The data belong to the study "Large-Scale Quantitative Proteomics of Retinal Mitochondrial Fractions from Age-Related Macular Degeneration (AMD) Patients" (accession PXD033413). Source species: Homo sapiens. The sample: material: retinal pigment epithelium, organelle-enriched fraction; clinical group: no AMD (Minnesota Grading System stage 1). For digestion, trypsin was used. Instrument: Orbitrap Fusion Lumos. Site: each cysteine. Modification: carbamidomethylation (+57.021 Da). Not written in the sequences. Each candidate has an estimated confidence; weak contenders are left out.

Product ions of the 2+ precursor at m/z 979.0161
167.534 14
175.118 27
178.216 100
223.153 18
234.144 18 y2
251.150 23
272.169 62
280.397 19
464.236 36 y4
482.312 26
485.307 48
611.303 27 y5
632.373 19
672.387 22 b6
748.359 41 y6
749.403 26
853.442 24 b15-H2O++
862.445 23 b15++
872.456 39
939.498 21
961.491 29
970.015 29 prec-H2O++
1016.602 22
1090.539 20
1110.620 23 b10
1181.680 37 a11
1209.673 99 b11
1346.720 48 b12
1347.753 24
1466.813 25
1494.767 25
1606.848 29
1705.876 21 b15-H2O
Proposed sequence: SIAIMRPNNLVHFTESK
Estimated probability: 0.90
Theoretical neutral mass: 1956.0251 Da
Error: -3.8 ppm
Intensity explained: 42%
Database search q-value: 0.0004
Taxon: Homo sapiens
Neutral mass: 1956.018 Da